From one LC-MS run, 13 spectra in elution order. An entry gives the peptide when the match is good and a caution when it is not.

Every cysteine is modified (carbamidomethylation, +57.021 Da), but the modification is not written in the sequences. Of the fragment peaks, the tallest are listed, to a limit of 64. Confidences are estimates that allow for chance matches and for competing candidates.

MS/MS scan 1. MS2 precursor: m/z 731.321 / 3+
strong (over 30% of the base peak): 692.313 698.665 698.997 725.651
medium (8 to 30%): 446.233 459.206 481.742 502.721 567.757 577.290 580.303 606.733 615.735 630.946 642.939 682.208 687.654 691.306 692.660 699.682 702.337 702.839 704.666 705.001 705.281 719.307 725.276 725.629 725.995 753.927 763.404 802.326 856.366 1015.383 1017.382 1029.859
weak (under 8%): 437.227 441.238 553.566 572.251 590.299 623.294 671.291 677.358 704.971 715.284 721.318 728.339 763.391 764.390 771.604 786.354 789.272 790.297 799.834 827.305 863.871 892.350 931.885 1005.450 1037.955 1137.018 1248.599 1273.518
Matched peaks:
y4+: 577.290
y6+ +SV: 763.391
y7++ +Q: 446.233
y8++ +A: 481.742
y12++: 702.337
b6+: 789.272
b8+ +PE: 1015.383
b10++ +SQ: 615.735
b12++ +AQ: 715.284
y7-H2O++: 437.227
b6-H3PO4+: 691.306
b8-H3PO4++: 459.206
b9-H3PO4++: 502.721
b10-H2O++: 606.733
b14-NH3++: 799.834
parent-H3PO4+++: 698.665
parent-NH3+++: 725.651
parent-H3PO4+++ M+1: 698.997
y12++ M+1: 702.839
Proposed sequence: TSNRYS[Phospho]PESQAQSVHHQR
Assignment confidence: moderate
Close rivals: TS[Phospho]NRYSPESQAQSVHHQR - very low; T[Phospho]SNRYSPESQAQSVHHQR - very low
Localization is not certain.

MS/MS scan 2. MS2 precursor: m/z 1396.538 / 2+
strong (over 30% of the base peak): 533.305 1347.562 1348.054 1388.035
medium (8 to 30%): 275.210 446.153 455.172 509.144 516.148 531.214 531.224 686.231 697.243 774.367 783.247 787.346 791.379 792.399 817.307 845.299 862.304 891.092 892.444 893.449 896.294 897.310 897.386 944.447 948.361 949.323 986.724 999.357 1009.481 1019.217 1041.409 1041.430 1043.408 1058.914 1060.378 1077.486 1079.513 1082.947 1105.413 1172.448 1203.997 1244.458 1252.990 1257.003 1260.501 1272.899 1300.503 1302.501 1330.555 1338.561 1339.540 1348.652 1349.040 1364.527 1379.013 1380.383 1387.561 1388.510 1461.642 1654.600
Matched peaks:
y2+ +KK: 275.210
y5+ +GSN: 533.305
y7+ +EE: 791.379
y8+ +T: 892.444
y11+ +QS[Phospho]D: 1302.501
y21++: 1252.990
b4+: 531.224
b9+: 1105.413
y7-NH3+: 774.367
y13-H3PO4+: 1461.642
y21-H3PO4++: 1203.997
y21-NH3++: 1244.458
b7-NH3+: 845.299
parent-H3PO4++: 1347.562
parent-H2O++: 1387.561
parent-NH3++: 1388.035
int(QDSD): 446.153
y8+ M+1: 893.449
parent-H3PO4++ M+1: 1348.054
Proposed sequence: WTQDSDENEQEQQS[Phospho]DTEEGSNKK
Assignment confidence: high
Close rivals: none close
Modified residues: phosphorylation on S14
Calculated mass: 2791.0730 Da
Cleavage: one end was not made by the enzyme

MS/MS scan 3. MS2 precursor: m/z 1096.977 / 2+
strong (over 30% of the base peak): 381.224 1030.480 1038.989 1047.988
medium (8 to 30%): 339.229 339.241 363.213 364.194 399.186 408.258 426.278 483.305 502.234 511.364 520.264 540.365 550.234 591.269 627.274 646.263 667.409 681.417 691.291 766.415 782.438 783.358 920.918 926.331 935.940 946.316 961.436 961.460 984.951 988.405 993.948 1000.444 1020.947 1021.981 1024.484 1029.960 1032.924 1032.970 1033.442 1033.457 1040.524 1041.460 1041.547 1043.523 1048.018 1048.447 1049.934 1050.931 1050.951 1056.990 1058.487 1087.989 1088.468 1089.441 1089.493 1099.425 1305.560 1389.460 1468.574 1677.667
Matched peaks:
y3+ +PKH: 381.224
y18++: 1032.924
b3+ +KPL: 339.241
b4+ +S: 426.278
b7+ +LAG: 667.409
b8+ +D: 782.438
b10+ +EE: 1040.524
y3-H2O+: 363.213
y3-NH3+: 364.194
b4-H2O+: 408.258
parent-H3PO4++: 1047.988
parent-H2O++: 1087.989
parent-NH3++: 1088.468
Proposed sequence: KPLSLAGDEETECQSS[Phospho]PKH
Assignment confidence: low
Close rivals: KPLSLAGDEET[Phospho]ECQSSPKH - very low
Localization is not certain.

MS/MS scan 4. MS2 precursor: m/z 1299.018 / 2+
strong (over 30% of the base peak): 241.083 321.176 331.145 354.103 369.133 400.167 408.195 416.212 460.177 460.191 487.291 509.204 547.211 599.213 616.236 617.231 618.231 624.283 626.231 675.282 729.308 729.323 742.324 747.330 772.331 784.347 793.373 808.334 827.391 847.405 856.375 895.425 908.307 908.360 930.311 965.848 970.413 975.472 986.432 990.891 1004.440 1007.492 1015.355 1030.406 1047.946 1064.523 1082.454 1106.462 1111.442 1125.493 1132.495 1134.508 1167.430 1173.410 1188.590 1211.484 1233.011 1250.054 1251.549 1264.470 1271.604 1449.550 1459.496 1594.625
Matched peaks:
y3+ +SSK: 321.176
y6+ +SES: 624.283
b3+ +MAQ: 331.145
b4+ +E: 460.191
b5+ +S: 547.211
b7+ +SI: 747.330
b9+ +QE: 1004.440
b10+ +Q: 1132.495
y8-H3PO4+: 808.334
y12-H3PO4+: 1211.484
b6-H2O+: 616.236
b6-NH3+: 617.231
b7-H2O+: 729.323
b9-H2O+: 986.432
parent-H3PO4++: 1250.054
int(SSIQ): 416.212
Proposed sequence: MAQESSIQEQGVTSNTS[Phospho]DSESSSK
Assignment confidence: low
Close rivals: MAQESSIQEQGVTSNTSDS[Phospho]ESSSK - very low; MAQESSIQEQGVTSNTSDSES[Phospho]SSK - very low; MAQESSIQEQGVTSNT[Phospho]SDSESSSK - very low
Localization is not certain.

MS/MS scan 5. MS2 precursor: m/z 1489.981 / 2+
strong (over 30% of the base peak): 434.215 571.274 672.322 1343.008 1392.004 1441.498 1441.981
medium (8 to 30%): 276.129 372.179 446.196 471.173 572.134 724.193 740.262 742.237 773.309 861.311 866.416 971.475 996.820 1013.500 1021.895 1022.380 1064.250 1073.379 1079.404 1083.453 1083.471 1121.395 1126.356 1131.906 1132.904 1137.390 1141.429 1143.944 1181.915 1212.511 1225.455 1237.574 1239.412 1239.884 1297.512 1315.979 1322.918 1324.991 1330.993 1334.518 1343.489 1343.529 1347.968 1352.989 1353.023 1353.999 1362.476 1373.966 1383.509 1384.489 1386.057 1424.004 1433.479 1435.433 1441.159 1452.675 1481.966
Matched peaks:
y3+ +CVR: 434.215
y4+ +H: 571.274
y5+ +T: 672.322
y7+ +GH: 866.416
y9+ +GC: 1083.453
y10+ +E: 1212.511
b3+ +AFG: 276.129
b7-H3PO4+: 742.237
Proposed sequence: AFGES[Phospho]S[Phospho]TES[Phospho]DEEEEEGCGHTHCVR
Assignment confidence: low
Close rivals: AFGESS[Phospho]T[Phospho]ES[Phospho]DEEEEEGCGHTHCVR - very low; AFGES[Phospho]ST[Phospho]ES[Phospho]DEEEEEGCGHTHCVR - very low; AFGES[Phospho]S[Phospho]T[Phospho]ESDEEEEEGCGHTHCVR - very low
Localization is not certain.

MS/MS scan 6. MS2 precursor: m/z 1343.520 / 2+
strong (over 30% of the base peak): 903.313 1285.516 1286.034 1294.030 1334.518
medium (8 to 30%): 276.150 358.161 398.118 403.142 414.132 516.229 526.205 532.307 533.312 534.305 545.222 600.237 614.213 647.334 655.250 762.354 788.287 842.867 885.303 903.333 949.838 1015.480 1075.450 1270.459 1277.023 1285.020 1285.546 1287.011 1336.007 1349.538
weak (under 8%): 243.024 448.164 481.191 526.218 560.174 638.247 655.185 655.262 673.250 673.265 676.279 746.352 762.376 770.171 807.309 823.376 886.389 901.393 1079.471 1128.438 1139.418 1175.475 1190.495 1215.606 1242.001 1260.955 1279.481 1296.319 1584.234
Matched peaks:
y2+ +EK: 276.150
y4+ +QK: 532.307
y5+ +D: 647.334
y6+ +D: 762.354
b6+: 673.265
b7+ +D: 788.287
b8+ +N[Deamidated]: 903.313
b12+: 1349.538
y9-H2O+: 1075.450
b5-H2O+: 526.218
b6-H2O+: 655.262
b8-H2O+: 885.303
b21-H2O++: 1260.955
parent-H3PO4++: 1294.030
parent-NH3++: 1334.518
y4+ M+1: 533.312
Proposed sequence: EGDELEDN[Deamidated]GKNFY[Phospho]ESDDDQKEK picked at isotope +1
Assignment confidence: low
Close rivals: EGDELEDNGKNFYES[Phospho]DDDQKEK picked at isotope +2 - very low

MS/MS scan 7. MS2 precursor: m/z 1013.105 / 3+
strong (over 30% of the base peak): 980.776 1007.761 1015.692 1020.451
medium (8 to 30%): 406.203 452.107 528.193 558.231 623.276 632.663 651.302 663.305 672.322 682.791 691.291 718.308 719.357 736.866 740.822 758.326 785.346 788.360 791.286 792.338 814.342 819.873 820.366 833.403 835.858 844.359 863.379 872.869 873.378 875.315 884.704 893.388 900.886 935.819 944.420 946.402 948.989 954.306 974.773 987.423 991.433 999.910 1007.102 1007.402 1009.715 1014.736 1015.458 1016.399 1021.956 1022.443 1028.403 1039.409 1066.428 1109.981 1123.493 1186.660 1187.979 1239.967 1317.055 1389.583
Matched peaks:
y4+: 406.203
y6+ +EQ: 663.305
y7+ +E: 792.338
y8+ +T: 893.388
y13++: 691.291
y16++ +VAS: 819.873
y17++ +S: 863.379
b6+: 623.276
b8+ +PL: 833.403
b15++: 785.346
b18++ +SSG: 900.886
b19++ +S: 944.420
b22++ +EQT: 1123.493
y13-NH3++: 682.791
b13-H3PO4++: 651.302
b14-H2O++: 740.822
b16-NH3++: 820.366
b20-H2O++: 999.910
parent-H2O+++: 1007.102
Proposed sequence: TTPDHAPLS[Phospho]PQSSVASSGSEQTEEQGSSR
Assignment confidence: moderate
Close rivals: TTPDHAPLSPQS[Phospho]SVASSGSEQTEEQGSSR - very low
Localization is not certain.

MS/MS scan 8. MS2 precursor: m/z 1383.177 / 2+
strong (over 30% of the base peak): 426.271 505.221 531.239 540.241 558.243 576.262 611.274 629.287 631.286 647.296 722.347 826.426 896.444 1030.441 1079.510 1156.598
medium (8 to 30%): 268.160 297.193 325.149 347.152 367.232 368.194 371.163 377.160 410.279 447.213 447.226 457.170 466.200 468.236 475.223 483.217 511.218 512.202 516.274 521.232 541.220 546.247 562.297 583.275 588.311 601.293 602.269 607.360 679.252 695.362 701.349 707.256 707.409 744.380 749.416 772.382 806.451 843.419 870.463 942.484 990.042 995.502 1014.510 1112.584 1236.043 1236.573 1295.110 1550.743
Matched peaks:
y6+: 722.347
y10+: 1079.510
y15+: 1550.743
b5+: 505.221
b6+ +A: 576.262
b7+ +A: 647.296
b9+ +PV: 843.419
y4-H3PO4+: 426.271
b6-H2O+: 558.243
b7-H2O+: 629.287
b10-H2O+: 896.444
b11-H2O+: 995.502
int(PVAV): 367.232
int(QAAP): 368.194
Proposed sequence: TSSTQAAPVAVTTPTVSSGQATPTS[Phospho]PIK
Assignment confidence: high
Close rivals: none close
Modified residues: phosphorylation on S25
Calculated mass: 2764.3532 Da
Cleavage: one end was not made by the enzyme

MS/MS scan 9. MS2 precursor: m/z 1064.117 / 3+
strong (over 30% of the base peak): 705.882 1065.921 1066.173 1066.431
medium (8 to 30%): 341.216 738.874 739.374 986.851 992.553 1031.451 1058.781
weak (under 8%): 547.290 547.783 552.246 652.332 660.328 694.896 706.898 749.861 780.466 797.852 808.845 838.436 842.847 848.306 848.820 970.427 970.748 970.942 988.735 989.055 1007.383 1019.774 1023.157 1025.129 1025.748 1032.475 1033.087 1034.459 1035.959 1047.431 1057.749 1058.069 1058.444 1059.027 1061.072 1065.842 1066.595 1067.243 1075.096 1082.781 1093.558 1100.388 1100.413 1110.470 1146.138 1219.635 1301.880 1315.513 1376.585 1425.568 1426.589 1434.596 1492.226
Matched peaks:
y8+: 1007.383
y16++: 986.851
y24++: 1425.568
b3+ +VQI: 341.216
b7+: 780.466
b9+ +PD: 992.553
b17++: 970.427
y24-H3PO4++: 1376.585
parent-H3PO4+++: 1031.451
parent-NH3+++: 1058.444
parent-NH3+++ M+1: 1058.781
Proposed sequence: VQIPVSRPDPEPVS[Phospho]DNEEDSYDEEIHD
Assignment confidence: low
Close rivals: VQIPVSRPDPEPVSDNEEDS[Phospho]YDEEIHD - very low
Localization is not certain.

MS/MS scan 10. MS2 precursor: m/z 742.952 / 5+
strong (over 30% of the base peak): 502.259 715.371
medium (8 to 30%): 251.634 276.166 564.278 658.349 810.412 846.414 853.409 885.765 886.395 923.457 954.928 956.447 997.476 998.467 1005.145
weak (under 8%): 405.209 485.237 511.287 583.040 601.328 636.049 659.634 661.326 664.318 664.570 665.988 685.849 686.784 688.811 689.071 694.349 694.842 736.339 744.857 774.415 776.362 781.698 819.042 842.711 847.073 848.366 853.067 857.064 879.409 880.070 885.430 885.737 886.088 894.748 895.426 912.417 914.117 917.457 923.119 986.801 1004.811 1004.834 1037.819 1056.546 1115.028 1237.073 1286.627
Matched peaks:
y2+ +TR: 276.166
y3+ +E: 405.209
y4+ +P: 502.259
y4++: 251.634
y5+ +V: 601.328
y6+ +G: 658.349
y7+ +G: 715.371
y8+ +M: 846.414
y10+ +PL: 1056.546
y12+ +TE: 1286.627
y15++ +PHV: 810.412
b20+++: 659.634
b25+++: 842.711
b26+++ +E: 885.737
y4-NH3+: 485.237
b6-H2O+: 511.287
b21-H3PO4++: 997.476
int(PHVTE): 564.278
int(PHVTEP): 661.326
Proposed sequence: ISAGSLGSLLGHHHGQGAES[Phospho]DPHVTEPLMGGVPETR
Assignment confidence: very low
Close rivals: ISAGS[Phospho]LGSLLGHHHGQGAESDPHVTEPLMGGVPETR - very low; IS[Phospho]AGSLGSLLGHHHGQGAESDPHVTEPLMGGVPETR - very low; ISAGSLGS[Phospho]LLGHHHGQGAESDPHVTEPLMGGVPETR - very low
Localization is not certain.

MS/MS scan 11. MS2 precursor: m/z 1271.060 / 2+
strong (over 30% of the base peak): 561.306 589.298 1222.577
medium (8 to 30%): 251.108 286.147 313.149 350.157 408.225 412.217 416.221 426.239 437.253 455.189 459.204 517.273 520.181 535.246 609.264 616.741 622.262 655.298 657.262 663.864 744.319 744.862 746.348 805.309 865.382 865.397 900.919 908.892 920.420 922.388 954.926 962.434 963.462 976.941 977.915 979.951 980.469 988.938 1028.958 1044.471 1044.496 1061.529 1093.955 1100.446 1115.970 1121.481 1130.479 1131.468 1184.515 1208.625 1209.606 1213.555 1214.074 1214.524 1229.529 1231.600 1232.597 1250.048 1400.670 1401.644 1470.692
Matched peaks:
y2+ +TM: 251.108
y5+ +HYA: 622.262
y8+ +GSV: 865.382
y15+: 1400.670
y24++: 1214.524
b4+: 426.239
b5+ +Y: 589.298
b21++: 1028.958
y22-NH3++: 1100.446
b4-H2O+: 408.225
a5+: 561.306
Proposed sequence: LPNTYPNSSS[Phospho]PGPGGLGGSVHYATM
Assignment confidence: low
Close rivals: LPNTYPNSS[Phospho]SPGPGGLGGSVHYATM - very low; LPNTYPNS[Phospho]SSPGPGGLGGSVHYATM - very low
Localization is not certain.

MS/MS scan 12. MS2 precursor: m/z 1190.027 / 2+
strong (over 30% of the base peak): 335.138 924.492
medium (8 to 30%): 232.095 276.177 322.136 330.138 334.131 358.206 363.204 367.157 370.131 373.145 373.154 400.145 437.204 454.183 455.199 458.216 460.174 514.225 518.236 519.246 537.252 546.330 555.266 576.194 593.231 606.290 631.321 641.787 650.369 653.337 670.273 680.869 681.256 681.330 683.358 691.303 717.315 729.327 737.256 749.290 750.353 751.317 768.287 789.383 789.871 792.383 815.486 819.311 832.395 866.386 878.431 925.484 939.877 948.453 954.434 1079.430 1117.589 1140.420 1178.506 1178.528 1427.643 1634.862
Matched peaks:
y3+ +NPK: 358.206
y4+ +C: 518.236
y5+ +L: 631.321
y8+ +PPV: 924.492
y10+ +SS[Phospho]: 1178.528
y15++: 832.395
b3+ +SSG: 232.095
int(FSS): 322.136
Proposed sequence: SSGYFSSSPTLSSS[Phospho]PPVLCNPK
Assignment confidence: low
Close rivals: SSGYFSSS[Phospho]PTLSSSPPVLCNPK - very low; SSGYFSSSPTLSS[Phospho]SPPVLCNPK - very low; SSGYFSSSPTLS[Phospho]SSPPVLCNPK - very low
Localization is not certain.

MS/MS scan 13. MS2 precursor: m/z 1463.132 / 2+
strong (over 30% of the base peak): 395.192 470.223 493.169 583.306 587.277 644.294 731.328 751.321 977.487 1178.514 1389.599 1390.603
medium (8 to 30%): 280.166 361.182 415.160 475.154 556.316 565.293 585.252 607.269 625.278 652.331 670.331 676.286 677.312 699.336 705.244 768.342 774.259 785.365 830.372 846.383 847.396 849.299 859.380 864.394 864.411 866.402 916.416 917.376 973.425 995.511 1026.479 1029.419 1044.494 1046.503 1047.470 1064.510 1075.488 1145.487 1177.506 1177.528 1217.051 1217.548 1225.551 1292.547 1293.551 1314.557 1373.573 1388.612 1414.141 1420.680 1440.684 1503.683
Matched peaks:
y3+ +GER: 361.182
y5+ +PE: 587.277
y6+ +G: 644.294
y7+ +S: 731.328
y8+ +Q: 859.380
y9+ +G: 916.416
y10+ +G: 973.425
y12+ +GF: 1177.528
y13+ +N[Deamidated]: 1292.547
y14+ +P: 1389.599
y24++: 1217.051
b4+: 493.169
b6+ +PD: 705.244
b8+ +SG: 849.299
b10+ +LL: 1075.488
y18-NH3++: 917.376
b3-H3PO4+: 280.166
b4-H3PO4+: 395.192
b4-H2O+: 475.154
b6-H3PO4+: 607.269
b7-H2O+: 774.259
b8-H3PO4+: 751.321
b9-H3PO4+: 864.411
b10-H3PO4+: 977.487
b11-H3PO4+: 1064.510
a10+: 1047.470
parent-H3PO4++: 1414.141
int(PDSGL): 470.223
int(PDSGLL): 583.306
int(PLDPDS): 625.278
y13+ M+1: 1293.551
y14+ M+1: 1390.603
Proposed sequence: S[Phospho]PLDPDSGLLSCTLPN[Deamidated]GFGGQSGPEGER
Assignment confidence: high
Close rivals: none close
Modified residues: phosphorylation on S1 and deamidation on N16
Calculated mass: 2924.2535 Da

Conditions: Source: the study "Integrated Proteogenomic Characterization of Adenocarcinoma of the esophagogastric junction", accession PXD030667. The sample derives from Homo sapiens. Proteogenomic study of adenocarcinoma of the esophagogastric junction (AEG), profiling the proteome and phosphoproteome of tumor tissues and paired normal adjacent tissues from 103 untreated patients. Tumor versus normal differences and proteomic subtypes of tumors were examined. Tissue ground in liquid nitrogen, Triton X-100 lysis, TCA precipitation, trypsin digestion; IMAC phosphopeptide enrichment for phosphoproteome; nanoElute nanoLC on 25 cm C18 column, timsTOF Pro in PASEF mode. The enzyme used for digestion was trypsin.